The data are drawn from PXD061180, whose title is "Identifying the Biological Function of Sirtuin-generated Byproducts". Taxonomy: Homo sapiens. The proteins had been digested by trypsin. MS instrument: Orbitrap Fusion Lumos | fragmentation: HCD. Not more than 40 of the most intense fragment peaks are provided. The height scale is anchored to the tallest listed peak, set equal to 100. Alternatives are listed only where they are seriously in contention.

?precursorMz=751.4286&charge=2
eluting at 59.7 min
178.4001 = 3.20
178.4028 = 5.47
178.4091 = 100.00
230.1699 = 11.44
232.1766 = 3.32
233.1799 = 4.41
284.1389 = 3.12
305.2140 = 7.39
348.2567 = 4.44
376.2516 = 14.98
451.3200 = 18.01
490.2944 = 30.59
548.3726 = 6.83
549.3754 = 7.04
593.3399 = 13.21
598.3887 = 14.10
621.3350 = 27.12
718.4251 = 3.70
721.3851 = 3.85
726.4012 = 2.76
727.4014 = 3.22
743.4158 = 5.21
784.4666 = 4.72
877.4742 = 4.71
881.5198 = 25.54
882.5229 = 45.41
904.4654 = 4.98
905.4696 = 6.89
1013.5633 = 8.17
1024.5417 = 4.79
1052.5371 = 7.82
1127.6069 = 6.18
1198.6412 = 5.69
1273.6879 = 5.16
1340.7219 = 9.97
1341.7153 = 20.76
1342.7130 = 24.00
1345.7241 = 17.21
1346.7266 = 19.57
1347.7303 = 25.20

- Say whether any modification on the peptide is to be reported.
  Reportable modification: yes; a TMTpro tag on the N-terminus and a TMTpro tag on K7.

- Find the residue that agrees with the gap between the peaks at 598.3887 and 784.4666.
  Observed difference: 186.0779. Matching residue: tryptophan (W). Residue mass: 186.0793.

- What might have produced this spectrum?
  (tmtpro)-ANMPWFK(tmtpro)
Confidence: 99%

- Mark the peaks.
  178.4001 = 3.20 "none"
178.4028 = 5.47 "none"
178.4091 = 100.00 "none"
230.1699 = 11.44 "none"
232.1766 = 3.32 "none"
233.1799 = 4.41 "none"
284.1389 = 3.12 "none"
305.2140 = 7.39 "tag ion"
348.2567 = 4.44 "a1"
376.2516 = 14.98 "b1"
451.3200 = 18.01 "y1"
490.2944 = 30.59 "b2"
548.3726 = 6.83 "none"
549.3754 = 7.04 "none"
593.3399 = 13.21 "a3"
598.3887 = 14.10 "y2"
621.3350 = 27.12 "b3"
718.4251 = 3.70 "none"
721.3851 = 3.85 "none"
726.4012 = 2.76 "none"
727.4014 = 3.22 "none"
743.4158 = 5.21 "none"
784.4666 = 4.72 "y3"
877.4742 = 4.71 "none"
881.5198 = 25.54 "y4"
882.5229 = 45.41 "none"
904.4654 = 4.98 "b5"
905.4696 = 6.89 "none"
1013.5633 = 8.17 "none"
1024.5417 = 4.79 "none"
1052.5371 = 7.82 "none"
1127.6069 = 6.18 "none"
1198.6412 = 5.69 "none"
1273.6879 = 5.16 "none"
1340.7219 = 9.97 "none"
1341.7153 = 20.76 "none"
1342.7130 = 24.00 "none"
1345.7241 = 17.21 "none"
1346.7266 = 19.57 "none"
1347.7303 = 25.20 "none"